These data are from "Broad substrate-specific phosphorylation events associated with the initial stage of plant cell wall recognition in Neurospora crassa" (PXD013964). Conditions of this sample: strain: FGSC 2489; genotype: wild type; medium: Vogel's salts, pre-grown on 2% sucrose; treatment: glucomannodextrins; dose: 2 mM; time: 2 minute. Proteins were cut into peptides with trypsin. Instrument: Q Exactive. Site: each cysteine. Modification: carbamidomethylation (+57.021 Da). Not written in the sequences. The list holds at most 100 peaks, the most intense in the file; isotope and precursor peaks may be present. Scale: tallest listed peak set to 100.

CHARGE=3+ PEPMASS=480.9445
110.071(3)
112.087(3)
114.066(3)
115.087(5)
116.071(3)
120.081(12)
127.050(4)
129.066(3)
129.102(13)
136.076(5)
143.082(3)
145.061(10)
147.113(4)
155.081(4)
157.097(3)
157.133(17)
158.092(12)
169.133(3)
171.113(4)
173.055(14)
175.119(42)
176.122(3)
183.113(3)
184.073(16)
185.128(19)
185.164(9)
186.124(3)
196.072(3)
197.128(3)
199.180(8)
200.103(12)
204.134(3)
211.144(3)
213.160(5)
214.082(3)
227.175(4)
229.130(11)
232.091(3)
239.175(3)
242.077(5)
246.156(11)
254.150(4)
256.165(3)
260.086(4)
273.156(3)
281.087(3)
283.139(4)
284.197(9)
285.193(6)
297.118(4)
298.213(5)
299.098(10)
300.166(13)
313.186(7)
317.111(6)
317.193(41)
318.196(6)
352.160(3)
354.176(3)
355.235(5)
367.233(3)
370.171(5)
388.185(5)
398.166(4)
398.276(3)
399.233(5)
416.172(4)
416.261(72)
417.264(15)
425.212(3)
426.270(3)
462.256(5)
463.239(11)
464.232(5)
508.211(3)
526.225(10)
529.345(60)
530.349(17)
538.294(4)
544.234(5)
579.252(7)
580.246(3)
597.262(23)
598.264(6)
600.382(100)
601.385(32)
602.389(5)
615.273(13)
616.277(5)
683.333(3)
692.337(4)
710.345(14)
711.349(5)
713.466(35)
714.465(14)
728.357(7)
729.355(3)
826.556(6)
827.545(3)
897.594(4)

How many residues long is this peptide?
The peptide has 16 residues.

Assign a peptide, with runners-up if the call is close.
DGSGVGAALIALVAAR (prob. 99%)

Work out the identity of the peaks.
imm. R-NH3	112.087
int(AA-CO)	115.087
int(GA)	129.066
int(GV-CO)	129.102
int(AA)	143.082
a(2)	145.061
int(GV)	157.097
int(AL-CO)	157.133
y(1)-NH3	158.092
int(VA)	171.113
b(2)	173.055
y(1)	175.119
y(1) 13C	176.122
int(AL)	185.128
int(LV-CO)	185.164
int(LI-CO)	199.180
int(GAA)	200.103
int(LV)	213.160
int(LI)	227.175
y(2)-NH3	229.130
a(3)	232.091
b(3)-H2O	242.077
y(2)	246.156
int(AAL)	256.165
b(3)	260.086
int(ALV)	284.197
int(ALI)	298.213
b(4)-H2O	299.098
y(3)-NH3	300.166
int(GAAL)	313.186
b(4)	317.111
y(3)	317.193
y(3) 13C	318.196
int(ALVA)	355.235
a(5)	388.185
b(5)-H2O	398.166
y(4)-NH3	399.233
b(5)	416.172
y(4)	416.261
y(4) 13C	417.264
b(7)-H2O	526.225
y(5)	529.345
y(5) 13C	530.349
b(7)	544.234
b(8)-H2O	597.262
b(8)-H2O 13C	598.264
y(6)	600.382
y(6) 13C	601.385
y(6) 13C2	602.389
b(8)	615.273
b(8) 13C	616.277
b(9)-H2O	710.345
b(9)-H2O 13C	711.349
y(7)	713.466
y(7) 13C	714.465
b(9)	728.357
b(9) 13C	729.355
y(8)	826.556
y(9)	897.594

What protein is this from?
glucokinase (NCU00575, Q7SF75), residues 719 to 734.